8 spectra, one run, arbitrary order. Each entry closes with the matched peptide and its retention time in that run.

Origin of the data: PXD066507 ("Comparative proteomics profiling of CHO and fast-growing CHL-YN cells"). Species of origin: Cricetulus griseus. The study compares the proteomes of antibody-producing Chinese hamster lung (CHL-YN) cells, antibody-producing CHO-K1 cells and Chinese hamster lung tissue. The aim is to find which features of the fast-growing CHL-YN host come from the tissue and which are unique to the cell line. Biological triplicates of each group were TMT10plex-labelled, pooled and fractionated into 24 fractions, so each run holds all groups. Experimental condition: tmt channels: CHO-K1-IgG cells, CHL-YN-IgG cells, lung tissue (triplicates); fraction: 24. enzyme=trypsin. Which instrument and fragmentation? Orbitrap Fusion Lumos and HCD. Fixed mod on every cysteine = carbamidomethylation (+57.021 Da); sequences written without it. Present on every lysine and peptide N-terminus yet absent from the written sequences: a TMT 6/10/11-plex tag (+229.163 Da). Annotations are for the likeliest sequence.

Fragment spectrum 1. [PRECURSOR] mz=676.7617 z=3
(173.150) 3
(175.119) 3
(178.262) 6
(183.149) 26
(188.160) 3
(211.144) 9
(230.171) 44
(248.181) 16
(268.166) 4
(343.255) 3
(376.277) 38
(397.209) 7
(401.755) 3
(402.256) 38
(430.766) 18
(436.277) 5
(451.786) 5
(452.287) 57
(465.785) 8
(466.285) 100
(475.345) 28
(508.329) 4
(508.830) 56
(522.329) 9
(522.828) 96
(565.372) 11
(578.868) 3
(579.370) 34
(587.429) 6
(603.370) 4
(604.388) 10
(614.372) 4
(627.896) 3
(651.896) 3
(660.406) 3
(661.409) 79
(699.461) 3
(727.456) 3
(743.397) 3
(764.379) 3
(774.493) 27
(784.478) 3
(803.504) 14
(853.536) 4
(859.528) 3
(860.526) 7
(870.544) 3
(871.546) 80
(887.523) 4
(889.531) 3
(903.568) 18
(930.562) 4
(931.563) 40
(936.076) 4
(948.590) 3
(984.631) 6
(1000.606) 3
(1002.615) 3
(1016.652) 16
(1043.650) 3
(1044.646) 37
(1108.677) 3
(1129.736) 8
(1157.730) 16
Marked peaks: internal-LP-28 at 183.149; internal-LP at 211.144; cleaved tag at 230.171; internal-PIG at 268.166; y1 at 376.277; internal-PIGE at 397.209; b3^2 at 402.256; b4^2 at 430.766; y6^2 at 436.277; b5^2 at 466.285; y2 at 475.345; b6^2 at 522.828; b7^2 at 579.370; b1 at 587.429; y3 at 604.388; b8^2 at 627.896; y4 at 661.409; y5 at 774.493; b3 at 803.504; y6-18 at 853.536; b4 at 860.526; y6 at 871.546; a5 at 903.568; b5 at 931.563; y7 at 984.631; a6 at 1016.652; b6 at 1044.646; a7 at 1129.736; b7 at 1157.730
Peptide call: KTDGALLPIGEVK
P(correct): 0.99
RT: 57.6 min

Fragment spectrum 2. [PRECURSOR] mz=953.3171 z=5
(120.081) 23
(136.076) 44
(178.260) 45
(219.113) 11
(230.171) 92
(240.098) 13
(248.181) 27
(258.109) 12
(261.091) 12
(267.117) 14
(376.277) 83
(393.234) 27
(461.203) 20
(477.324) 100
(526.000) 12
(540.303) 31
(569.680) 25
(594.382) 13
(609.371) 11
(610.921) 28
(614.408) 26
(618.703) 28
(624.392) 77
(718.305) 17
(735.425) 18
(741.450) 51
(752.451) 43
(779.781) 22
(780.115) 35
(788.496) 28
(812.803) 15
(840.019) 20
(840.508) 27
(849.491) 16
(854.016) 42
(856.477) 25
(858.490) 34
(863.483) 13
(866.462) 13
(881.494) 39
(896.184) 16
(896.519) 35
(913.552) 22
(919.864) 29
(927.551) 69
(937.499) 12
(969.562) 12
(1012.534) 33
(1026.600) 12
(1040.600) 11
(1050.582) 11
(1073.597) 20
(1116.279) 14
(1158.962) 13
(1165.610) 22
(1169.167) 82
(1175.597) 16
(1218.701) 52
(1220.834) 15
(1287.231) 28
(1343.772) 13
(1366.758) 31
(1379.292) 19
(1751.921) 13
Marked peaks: immonium F at 120.081; immonium Y at 136.076; cleaved tag at 230.171; internal-EQ-18 at 240.098; internal-EQ at 258.109; internal-ME at 261.091; y1 at 376.277; internal-PFTD at 461.203; y2 at 477.324; b8^3 at 526.000; b9^3 at 569.680; b4^2 at 610.921; b10^3 at 618.703; y3 at 624.392; internal-PFTDEQ at 718.305; y4-17 at 735.425; y4 at 752.451; b15^3 at 779.781; b15^3 isotope at 780.115; b8^2 at 788.496; b16^3 at 812.803; b9^2 at 854.016; b17^3 at 858.490; y5-18 at 863.483; y5 at 881.494; b18^3 at 896.184; b18^3 isotope at 896.519; b19^3 at 919.864; b10^2 at 927.551; y6 at 1012.534; b12^2 at 1026.600; b24^3 at 1116.279; b25^3 at 1158.962; b15^2 at 1169.167; y7 at 1175.597; b16^2 at 1218.701; b4 at 1220.834; b17^2 at 1287.231; b18^2 at 1343.772; b19^2 at 1379.292
Peptide call: KYLKPSGNMFPTIGDVHLAPFTDEQLYMEQFTK
P(correct): 0.99
RT: 72.7 min

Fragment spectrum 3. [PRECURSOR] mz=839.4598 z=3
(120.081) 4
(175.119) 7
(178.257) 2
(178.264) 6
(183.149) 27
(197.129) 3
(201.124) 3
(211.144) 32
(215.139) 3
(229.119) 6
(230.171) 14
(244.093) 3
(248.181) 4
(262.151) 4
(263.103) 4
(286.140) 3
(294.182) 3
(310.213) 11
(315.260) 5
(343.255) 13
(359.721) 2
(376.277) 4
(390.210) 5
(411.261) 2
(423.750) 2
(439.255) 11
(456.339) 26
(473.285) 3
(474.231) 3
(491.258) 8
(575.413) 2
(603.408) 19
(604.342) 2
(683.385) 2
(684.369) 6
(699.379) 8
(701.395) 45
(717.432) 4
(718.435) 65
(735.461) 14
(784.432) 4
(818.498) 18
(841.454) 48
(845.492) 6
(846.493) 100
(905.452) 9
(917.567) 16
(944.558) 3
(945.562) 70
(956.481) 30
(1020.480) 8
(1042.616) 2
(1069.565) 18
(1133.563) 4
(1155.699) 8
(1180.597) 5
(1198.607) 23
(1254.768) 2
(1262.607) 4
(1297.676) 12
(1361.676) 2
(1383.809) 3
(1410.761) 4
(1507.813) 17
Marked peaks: immonium F at 120.081; y1 at 175.119; internal-PL-28 at 183.149; internal-VP at 197.129; internal-VE-28 at 201.124; internal-PL at 211.144; internal-LT at 215.139; internal-VE at 229.119; cleaved tag at 230.171; internal-DQ at 244.093; y2 at 262.151; internal-FD at 263.103; internal-IDG at 286.140; internal-VPL at 310.213; a1 at 315.260; b1 at 343.255; y3 at 390.210; internal-PLVE at 439.255; b2 at 456.339; y4-17 at 474.231; y4 at 491.258; a3 at 575.413; b3 at 603.408; y5 at 604.342; y6-18 at 683.385; y6-17 at 684.369; y6 at 701.395; b4 at 718.435; y7-64 at 784.432; a5 at 818.498; y8-64 at 841.454; b5 at 846.493; y8 at 905.452; a6 at 917.567; b6 at 945.562; y9-64 at 956.481; y9 at 1020.480; b7 at 1042.616; y10-64 at 1069.565; y10 at 1133.563; b8 at 1155.699; y11-64 at 1198.607; b9 at 1254.768; y11 at 1262.607; y12-64 at 1297.676; y12 at 1361.676; b10 at 1383.809; y13-64 at 1410.761; y14-64 at 1507.813
Peptide call: LLFDQVPLVEIDGM(ox)PLTQSR
P(correct): 0.99
RT: 76.8 min

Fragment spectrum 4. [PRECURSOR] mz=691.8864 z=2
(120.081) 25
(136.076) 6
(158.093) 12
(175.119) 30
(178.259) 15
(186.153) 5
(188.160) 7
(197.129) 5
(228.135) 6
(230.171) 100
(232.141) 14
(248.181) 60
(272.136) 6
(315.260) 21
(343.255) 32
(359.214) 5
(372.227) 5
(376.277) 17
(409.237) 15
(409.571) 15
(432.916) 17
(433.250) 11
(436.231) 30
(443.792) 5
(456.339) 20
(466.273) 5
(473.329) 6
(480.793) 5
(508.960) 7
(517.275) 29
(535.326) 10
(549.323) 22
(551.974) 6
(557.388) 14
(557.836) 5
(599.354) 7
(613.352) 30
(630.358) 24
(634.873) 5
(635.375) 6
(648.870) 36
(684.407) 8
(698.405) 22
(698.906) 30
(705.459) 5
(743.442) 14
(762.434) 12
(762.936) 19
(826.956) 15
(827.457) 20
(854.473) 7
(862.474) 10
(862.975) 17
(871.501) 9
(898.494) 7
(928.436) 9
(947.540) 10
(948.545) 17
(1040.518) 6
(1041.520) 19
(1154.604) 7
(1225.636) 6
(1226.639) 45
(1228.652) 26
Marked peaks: immonium F at 120.081; y1-17 at 158.093; y1 at 175.119; cleaved tag at 230.171; y2-17 at 272.136; a1 at 315.260; b1 at 343.255; y3 at 436.231; b2 at 456.339; b3 at 557.388; b6 at 947.540; y8 at 1040.518
Peptide call: IITFQDFNR
P(correct): 0.95
RT: 64.8 min

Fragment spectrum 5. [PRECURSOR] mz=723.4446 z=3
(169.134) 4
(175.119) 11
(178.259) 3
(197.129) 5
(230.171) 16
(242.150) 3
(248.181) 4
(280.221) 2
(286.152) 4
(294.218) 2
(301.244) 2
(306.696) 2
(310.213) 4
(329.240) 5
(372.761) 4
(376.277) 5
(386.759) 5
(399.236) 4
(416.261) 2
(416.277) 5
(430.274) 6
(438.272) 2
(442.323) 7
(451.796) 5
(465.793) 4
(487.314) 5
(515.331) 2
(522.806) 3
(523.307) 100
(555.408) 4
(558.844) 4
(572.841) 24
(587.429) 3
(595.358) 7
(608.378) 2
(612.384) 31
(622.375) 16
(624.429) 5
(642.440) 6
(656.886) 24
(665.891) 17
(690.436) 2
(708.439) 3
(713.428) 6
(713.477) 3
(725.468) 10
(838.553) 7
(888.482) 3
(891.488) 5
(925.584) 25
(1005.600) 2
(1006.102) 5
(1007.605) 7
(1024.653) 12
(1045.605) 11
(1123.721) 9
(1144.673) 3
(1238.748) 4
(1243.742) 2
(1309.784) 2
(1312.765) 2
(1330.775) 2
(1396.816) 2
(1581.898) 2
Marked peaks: internal-PV-28 at 169.134; y1 at 175.119; internal-PV at 197.129; cleaved tag at 230.171; internal-LQ at 242.150; y2-17 at 286.152; b1^2 at 294.218; y5^2 at 306.696; internal-IPV at 310.213; b3^2 at 386.759; y3-17 at 399.236; y3 at 416.261; b4^2 at 430.274; internal-PVLQ at 438.272; b5^2 at 465.793; y4 at 515.331; b6^2 at 523.307; b7^2 at 572.841; b1 at 587.429; y5-17 at 595.358; y5 at 612.384; b8^2 at 622.375; b9-18^2 at 656.886; b9^2 at 665.891; y6-17 at 708.439; b10-18^2 at 713.428; y6 at 725.468; y7 at 838.553; y8 at 925.584; y9 at 1024.653; b6 at 1045.605; y10 at 1123.721; b7 at 1144.673; y11 at 1238.748; b8 at 1243.742; y12 at 1309.784; b9-18 at 1312.765; b9 at 1330.775; y13 at 1396.816; y15 at 1581.898
Peptide call: KGQSADVVSIIPVLQR
P(correct): 0.99
RT: 62.0 min

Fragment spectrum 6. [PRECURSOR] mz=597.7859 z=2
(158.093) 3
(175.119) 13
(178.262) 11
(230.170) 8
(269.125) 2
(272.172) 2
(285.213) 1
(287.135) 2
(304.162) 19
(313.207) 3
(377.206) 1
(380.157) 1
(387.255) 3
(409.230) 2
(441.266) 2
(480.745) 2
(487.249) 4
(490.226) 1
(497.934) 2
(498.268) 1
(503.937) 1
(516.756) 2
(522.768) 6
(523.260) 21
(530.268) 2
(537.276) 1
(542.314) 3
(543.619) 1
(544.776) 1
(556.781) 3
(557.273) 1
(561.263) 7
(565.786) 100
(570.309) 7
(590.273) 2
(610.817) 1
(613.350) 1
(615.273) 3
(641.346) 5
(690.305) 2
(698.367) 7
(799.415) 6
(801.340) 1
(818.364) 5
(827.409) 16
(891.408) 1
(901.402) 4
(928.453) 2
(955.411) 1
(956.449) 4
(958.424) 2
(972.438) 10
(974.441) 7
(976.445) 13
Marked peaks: y1-17 at 158.093; y1 at 175.119; cleaved tag at 230.170; y2-17 at 287.135; y2 at 304.162; b1 at 377.206; b2-64 at 441.266; b2-18 at 487.249; y4 at 490.226; y5 at 561.263; prec-64^2 at 565.786; b3-64 at 570.309; b4-64 at 641.346; y6 at 690.305; b5-64 at 698.367; y7-17 at 801.340; y7 at 818.364; b6-64 at 827.409; b6 at 891.408; b7-64 at 956.449
Peptide call: M(ox)QEAGEER
P(correct): 0.99
RT: 13.5 min

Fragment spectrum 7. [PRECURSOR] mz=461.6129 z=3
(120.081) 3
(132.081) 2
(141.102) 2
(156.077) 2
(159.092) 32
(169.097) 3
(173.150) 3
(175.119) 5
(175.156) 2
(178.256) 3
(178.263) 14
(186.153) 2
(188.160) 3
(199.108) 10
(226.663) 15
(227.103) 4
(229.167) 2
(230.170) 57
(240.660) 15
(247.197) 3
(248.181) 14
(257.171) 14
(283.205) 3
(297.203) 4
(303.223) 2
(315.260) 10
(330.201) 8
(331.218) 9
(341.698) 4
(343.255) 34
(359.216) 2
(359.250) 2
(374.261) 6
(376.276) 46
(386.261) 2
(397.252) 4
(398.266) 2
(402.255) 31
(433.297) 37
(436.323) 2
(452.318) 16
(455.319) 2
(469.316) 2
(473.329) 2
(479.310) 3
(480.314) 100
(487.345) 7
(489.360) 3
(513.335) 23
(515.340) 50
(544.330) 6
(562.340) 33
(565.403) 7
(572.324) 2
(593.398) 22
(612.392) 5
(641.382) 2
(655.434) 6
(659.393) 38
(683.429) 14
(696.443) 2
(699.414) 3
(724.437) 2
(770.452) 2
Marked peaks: internal-PE-28 at 199.108; internal-PE at 227.103; cleaved tag at 230.170; b2^2 at 240.660; b3^2 at 297.203; a1 at 315.260; y4^2 at 330.201; b1 at 343.255; y1-17 at 359.250; y1 at 376.276; y2 at 433.297; a2 at 452.318; b2 at 480.314; y3-18 at 544.330; y3 at 562.340; a3 at 565.403; b3 at 593.398; y4-18 at 641.382; y4 at 659.393; a4 at 696.443; b4 at 724.437
Peptide call: LHLMPEGK
P(correct): 0.99
RT: 49.7 min

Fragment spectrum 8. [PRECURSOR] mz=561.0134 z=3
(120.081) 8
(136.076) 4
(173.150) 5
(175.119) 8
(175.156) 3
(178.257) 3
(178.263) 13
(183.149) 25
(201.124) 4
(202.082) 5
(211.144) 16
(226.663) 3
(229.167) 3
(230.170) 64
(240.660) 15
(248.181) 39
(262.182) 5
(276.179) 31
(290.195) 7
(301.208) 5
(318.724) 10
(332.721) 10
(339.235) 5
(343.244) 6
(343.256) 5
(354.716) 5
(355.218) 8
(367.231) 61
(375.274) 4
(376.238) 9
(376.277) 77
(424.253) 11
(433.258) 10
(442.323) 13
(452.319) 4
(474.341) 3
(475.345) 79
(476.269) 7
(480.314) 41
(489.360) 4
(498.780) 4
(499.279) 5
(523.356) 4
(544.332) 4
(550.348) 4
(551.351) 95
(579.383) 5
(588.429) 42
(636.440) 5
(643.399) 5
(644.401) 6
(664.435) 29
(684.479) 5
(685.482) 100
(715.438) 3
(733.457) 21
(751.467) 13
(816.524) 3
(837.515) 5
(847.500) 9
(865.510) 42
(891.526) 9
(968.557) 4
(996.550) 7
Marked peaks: internal-PL-28 at 183.149; internal-IS at 201.124; internal-SN at 202.082; internal-PL at 211.144; cleaved tag at 230.170; b2^2 at 240.660; b3^2 at 276.179; b4^2 at 332.721; a1 at 339.235; y4^2 at 343.244; b1 at 367.231; b5^2 at 376.238; y1 at 376.277; b6-18^2 at 424.253; b6^2 at 433.258; a2 at 452.319; y2 at 475.345; b2 at 480.314; b7^2 at 498.780; a3 at 523.356; b3 at 551.351; y3 at 588.429; a4 at 636.440; b4 at 664.435; y4 at 685.482; b5-18 at 733.457; b5 at 751.467; y5 at 816.524; a6 at 837.515; b6-18 at 847.500; b6 at 865.510; a7 at 968.557; b7 at 996.550
Peptide call: HLAISNMPLVK
P(correct): 0.99
RT: 57.4 min